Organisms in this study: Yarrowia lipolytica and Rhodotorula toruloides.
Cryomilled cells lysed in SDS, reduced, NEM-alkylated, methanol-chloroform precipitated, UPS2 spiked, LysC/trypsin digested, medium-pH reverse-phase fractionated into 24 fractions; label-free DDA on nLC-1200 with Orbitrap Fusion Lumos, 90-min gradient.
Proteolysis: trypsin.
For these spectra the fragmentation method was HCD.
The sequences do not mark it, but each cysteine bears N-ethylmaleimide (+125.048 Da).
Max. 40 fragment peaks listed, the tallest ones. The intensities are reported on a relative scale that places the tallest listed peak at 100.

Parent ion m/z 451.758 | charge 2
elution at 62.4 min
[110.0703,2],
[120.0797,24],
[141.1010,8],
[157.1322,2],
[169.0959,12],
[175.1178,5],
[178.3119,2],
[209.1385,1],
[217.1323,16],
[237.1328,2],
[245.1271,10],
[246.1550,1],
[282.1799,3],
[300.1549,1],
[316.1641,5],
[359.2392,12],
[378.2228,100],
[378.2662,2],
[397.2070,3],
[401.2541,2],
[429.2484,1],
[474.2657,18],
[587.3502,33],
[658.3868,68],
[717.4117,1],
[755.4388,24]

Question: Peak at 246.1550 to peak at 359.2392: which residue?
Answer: The gap comes to 113.0842. The residue that fits is leucine or isoleucine (L/I), residue mass 113.0841.

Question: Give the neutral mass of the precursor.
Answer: 901.501 Da, which is the difference m/z − 1.00728 multiplied by 2.

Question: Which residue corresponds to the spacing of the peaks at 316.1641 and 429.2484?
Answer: Between the peaks lies a gap of 113.0843, matching leucine or isoleucine (L/I), for which the residue mass is 113.0841.

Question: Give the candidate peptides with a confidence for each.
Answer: FPALDLAR [very high, 99%]

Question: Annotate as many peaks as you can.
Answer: 120.0797 immonium F; 141.1010 int PA-CO; 169.0959 int PA; 175.1178 y1; 217.1323 a2; 245.1271 b2; 246.1550 y2; 282.1799 int PAL; 300.1549 int ALD; 316.1641 b3; 359.2392 y3; 378.2228 y7++; 397.2070 int PALD; 401.2541 a4; 429.2484 b4; 474.2657 y4; 587.3502 y5; 658.3868 y6; 755.4388 y7

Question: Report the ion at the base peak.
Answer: Identity of m/z 378.2228: y7++ - the last 7 residues (PALDLAR), charge 2+.